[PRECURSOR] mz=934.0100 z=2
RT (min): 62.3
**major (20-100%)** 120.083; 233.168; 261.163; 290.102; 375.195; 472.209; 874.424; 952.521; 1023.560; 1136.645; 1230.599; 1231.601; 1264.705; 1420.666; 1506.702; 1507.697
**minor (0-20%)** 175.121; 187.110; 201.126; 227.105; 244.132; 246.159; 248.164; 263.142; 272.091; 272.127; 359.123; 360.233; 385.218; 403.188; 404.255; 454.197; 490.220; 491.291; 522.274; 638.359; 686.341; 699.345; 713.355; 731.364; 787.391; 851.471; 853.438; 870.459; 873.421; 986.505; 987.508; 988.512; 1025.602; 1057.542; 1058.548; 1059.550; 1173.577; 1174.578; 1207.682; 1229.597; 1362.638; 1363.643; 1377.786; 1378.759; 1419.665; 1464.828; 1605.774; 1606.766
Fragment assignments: 120.08 [immonium F]; 244.13 [internal SGV]; 248.16 [y2]; 272.09 [b3-H2O]; 290.10 [b3]; 375.20 [a4]; 403.19 [b4]; 404.26 [y4]; 472.21 [b5-H2O]; 490.22 [b5]; 491.29 [y5]; 638.36 [y6]; 713.36 [b8-H2O]; 731.36 [b8]; 851.47 [y8]; 952.52 [y9]; 1023.56 [y10]; 1136.65 [y11]; 1207.68 [y12]; 1264.71 [y13]; 1377.79 [y14]; 1464.83 [y15]
Rank 1: SSDISIGAIATNVFSGVTK (99%)
Formula: C81H135N21O29; Calculated mass: 1865.9735 Da; Source protein: AI-2E family transporter (RAK27_07510, A0AAW9JPD7); Order not shown by the fragments: S1-D3, N12-V13, G16-V17, T18-K19
Probably mixed in: FLVSGMGDALSTYFEAR, 2+, precursor 932.46. Ions: 175.12 [y1]; 246.16 [y2]; 261.16 [b2]; 360.23 [b3]; 522.27 [y4]; 873.42 [y7]; 986.51 [y8]; 1057.54 [y9]; 1229.60 [y11]

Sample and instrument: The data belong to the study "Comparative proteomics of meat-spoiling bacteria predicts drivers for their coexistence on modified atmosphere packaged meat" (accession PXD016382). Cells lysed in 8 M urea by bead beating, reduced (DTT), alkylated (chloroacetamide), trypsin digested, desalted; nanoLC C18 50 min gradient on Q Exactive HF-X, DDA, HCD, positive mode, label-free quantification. Conditions of this sample: material: bacterial cells; medium: meat simulation medium; time: exponential growth phase. Cleavage enzyme: trypsin. Acquired on Q Exactive HF-X with HCD.